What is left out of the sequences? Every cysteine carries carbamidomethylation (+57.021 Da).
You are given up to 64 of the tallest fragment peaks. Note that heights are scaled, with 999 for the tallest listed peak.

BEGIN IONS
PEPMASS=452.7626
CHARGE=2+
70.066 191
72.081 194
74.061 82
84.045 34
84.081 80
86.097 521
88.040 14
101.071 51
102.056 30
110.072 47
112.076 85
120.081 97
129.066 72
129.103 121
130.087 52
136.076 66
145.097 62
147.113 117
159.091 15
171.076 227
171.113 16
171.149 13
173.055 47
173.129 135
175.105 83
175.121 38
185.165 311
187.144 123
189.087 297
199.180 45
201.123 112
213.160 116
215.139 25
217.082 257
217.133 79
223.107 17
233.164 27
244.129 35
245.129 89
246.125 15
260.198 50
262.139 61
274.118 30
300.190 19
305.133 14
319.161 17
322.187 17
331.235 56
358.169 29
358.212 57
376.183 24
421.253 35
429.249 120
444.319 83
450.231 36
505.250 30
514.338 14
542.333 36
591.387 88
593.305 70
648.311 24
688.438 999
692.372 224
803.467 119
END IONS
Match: TDPFLALK (firm, 99%)
PTMs: none
Calculated mass: 903.5066 Da
Precursor error: +4.5 ppm
Share of listed intensity explained: 57%
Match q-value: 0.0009
Measured neutral mass: 903.511 Da
Residues whose order the peaks leave open: none
Annotated peaks: {"70.066": "immonium P", "74.061": "a1", "84.081": "immonium K-NH3", "86.097": "immonium L/I", "88.040": "immonium D", "120.081": "immonium F", "129.103": "y1-H2O", "130.087": "y1-NH3", "147.113": "y1", "189.087": "a2", "217.082": "b2", "217.133": "int(PF-CO)", "245.129": "int(PF)", "260.198": "y2", "331.235": "y3", "358.212": "int(PFL)", "429.249": "int(PFLA)", "444.319": "y4", "542.333": "int(PFLAL)", "591.387": "y5", "688.438": "y6", "803.467": "y7"}

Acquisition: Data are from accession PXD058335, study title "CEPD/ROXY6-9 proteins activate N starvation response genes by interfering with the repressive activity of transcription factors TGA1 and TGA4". Sample origin: Arabidopsis thaliana. Experimental condition: strain: Col-0; material: root; treatment: biotin 150 µM, 1 h; extract: streptavidin pull-down of biotinylated proteins. The peptides result from digestion with trypsin. MS/MS acquired on Q Exactive HF. Fragment m/z values are singly charged equivalents where a charge could be assigned, and as recorded otherwise.